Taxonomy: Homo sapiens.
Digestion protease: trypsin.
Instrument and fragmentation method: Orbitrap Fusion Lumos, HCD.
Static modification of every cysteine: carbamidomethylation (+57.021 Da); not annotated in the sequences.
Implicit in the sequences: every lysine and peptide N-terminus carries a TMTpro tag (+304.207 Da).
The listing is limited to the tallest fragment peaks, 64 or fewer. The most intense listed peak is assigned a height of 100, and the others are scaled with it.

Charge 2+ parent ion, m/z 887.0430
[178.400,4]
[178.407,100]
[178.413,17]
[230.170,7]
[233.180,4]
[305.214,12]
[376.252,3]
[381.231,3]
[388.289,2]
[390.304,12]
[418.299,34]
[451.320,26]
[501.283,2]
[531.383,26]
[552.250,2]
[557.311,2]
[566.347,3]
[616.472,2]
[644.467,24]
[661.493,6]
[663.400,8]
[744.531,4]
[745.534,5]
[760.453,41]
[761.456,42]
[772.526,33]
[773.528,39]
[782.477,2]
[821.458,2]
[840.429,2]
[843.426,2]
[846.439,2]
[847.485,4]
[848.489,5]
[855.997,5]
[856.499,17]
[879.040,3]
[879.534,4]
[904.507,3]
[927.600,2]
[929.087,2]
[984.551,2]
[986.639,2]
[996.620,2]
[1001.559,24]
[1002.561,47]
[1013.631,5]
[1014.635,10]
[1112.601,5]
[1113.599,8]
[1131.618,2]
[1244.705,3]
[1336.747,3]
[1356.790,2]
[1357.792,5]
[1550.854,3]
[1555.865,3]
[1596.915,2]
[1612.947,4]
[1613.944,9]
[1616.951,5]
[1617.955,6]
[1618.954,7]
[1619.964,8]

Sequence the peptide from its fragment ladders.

For the precursor at m/z 887.0430 in charge state 2+, the neutral mass is 1772.071 Da.

y-ion series, C-terminus onward, starting at 19.018 (water plus a proton):
y1 451.320: +432.302 = K(+304.21)
y2 566.347: +115.027 = D
y3 663.400: +97.053 = P
y4 760.453: +97.053 = P
y5 847.485: +87.032 = S
y6 904.507: +57.022 = G
y7 1001.559: +97.052 = P
Final y -> MH+: 771.52 = a gap, not read here

The b series goes from the N-terminus, and its starting value is a proton (1.007):
b1 418.299: +417.292 = L/I with the terminal +304.21
b2 531.383: +113.084 = L/I
b3 644.467: +113.084 = L/I
b4 772.526: +128.059 = Q
b? 1013.631: +241.105 = a gap, not read here

Matched to ILLQPGSPPDK, 1772.069 Da calc. The ladders do not distinguish L from I.

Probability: 99%
Ions assigned:
* 451.320 = y1
* 566.347 = y2
* 663.400 = y3
* 760.453 = y4
* 847.485 = y5
* 904.507 = y6
* 1001.559 = y7
* 501.283 = y7++
* 418.299 = b1
* 531.383 = b2
* 644.467 = b3
* 772.526 = b4
* 1013.631 = b7
* 1112.601 = y8-NH3
* 390.304 = a1
* 616.472 = a3
* 744.531 = a4
* 305.214 = whole tag
* 848.489 = y5 13C